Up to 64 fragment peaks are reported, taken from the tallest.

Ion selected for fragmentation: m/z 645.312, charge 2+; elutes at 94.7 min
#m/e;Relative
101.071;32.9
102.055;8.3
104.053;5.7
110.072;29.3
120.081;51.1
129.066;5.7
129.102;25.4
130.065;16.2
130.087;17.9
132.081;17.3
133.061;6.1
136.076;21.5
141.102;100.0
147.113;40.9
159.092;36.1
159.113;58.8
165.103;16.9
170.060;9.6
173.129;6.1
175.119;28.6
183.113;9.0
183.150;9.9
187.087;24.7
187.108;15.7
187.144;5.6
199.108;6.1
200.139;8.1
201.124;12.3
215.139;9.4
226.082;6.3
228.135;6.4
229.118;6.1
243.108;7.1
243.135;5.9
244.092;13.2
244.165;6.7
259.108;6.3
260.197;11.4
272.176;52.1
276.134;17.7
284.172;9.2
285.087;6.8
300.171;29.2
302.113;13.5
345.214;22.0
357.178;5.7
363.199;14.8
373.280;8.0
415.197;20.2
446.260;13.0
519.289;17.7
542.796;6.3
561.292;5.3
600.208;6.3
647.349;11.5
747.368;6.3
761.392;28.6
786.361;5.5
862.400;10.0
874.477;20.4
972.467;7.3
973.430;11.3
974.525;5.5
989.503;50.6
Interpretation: LWQDWDTPTK
Estimated probability: 99%
Modified residues: none
Elemental formula: C60H84N14O18
Share of listed intensity explained: 27%
Species: Caenorhabditis elegans
Observed mass: 1288.609 Da
Residues whose order the peaks leave open: L1-W2, P8-T9
Peak labels:
m/z 147.113: y1
m/z 345.214: y3
m/z 446.260: y4
m/z 561.292: y5
m/z 747.368: y6
m/z 862.400: y7
m/z 300.171: b2
m/z 129.102: y1-H2O
m/z 130.087: y1-NH3
m/z 973.430: y8-NH3
m/z 272.176: a2
m/z 101.071: imm. Q
m/z 159.092: imm. W
Probably mixed in: LWDLNQGVSTR (2+, m/z 644.84): y1 175.119, y3 363.199, b3 415.197, y5 519.289, y6 647.349, y7 761.392, y8 874.477, y9 989.503

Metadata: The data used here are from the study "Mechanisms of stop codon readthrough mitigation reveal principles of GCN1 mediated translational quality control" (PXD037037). Species in the dataset: Caenorhabditis elegans and Homo sapiens. The peptides result from digestion with trypsin. The spectra come from Q Exactive HF, and fragmentation was by HCD.